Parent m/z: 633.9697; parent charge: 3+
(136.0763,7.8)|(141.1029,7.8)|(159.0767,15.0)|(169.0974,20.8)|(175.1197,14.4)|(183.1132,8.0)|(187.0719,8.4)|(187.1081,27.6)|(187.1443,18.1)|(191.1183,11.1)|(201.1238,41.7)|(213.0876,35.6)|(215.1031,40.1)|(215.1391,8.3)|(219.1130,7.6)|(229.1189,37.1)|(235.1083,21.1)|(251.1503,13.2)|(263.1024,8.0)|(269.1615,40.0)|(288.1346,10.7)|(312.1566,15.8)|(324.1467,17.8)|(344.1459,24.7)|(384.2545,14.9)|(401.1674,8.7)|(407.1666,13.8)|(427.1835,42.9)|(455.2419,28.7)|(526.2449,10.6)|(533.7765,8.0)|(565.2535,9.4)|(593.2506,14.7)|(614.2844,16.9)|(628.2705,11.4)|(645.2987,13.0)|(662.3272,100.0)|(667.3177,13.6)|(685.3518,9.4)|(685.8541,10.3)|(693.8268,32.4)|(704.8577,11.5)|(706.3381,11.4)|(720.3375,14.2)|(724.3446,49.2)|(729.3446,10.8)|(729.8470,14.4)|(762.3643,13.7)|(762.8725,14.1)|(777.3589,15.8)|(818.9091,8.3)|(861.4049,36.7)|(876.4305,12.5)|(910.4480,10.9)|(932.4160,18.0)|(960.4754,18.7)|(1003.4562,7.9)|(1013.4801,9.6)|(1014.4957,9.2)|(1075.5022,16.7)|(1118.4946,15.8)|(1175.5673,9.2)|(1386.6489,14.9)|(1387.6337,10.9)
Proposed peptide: VDIN[Deamidated]APDVDVHGPDWHL (prob. 98%)
Mods: deamidation on N4
Molecular formula: C85H122N22O28
Precursor mass error: +3.9 ppm
Intensity explained: 42%
Species: Homo sapiens
Precursor neutral mass: 1898.887 Da
Residues the ladder does not order: V1-D2, I3-N4, D7-V8, P13-D14, H16-L17
Fragment annotation: a2+ = 187.1081, b2+ = 215.1031, y2-H2O+ = 251.1503, y2+ = 269.1615, int(PDV) = 312.1566, int(DIN[Deamidated]) = 344.1459, int(HGPD) = 407.1666, int(PDVD) = 427.1835, y3+ = 455.2419, y11++ = 645.2987, y5+ = 667.3177, y12++ = 693.8268, y6-H2O+ = 706.3381, y13-H2O++ = 720.3375, y6+ = 724.3446, y13++ = 729.3446, y13++ M+1 = 729.8470, y7+ = 861.4049, y8+ = 960.4754, y9+ = 1075.5022, y12+ = 1386.6489

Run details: Organism(s): Homo sapiens. Fragmented using HCD.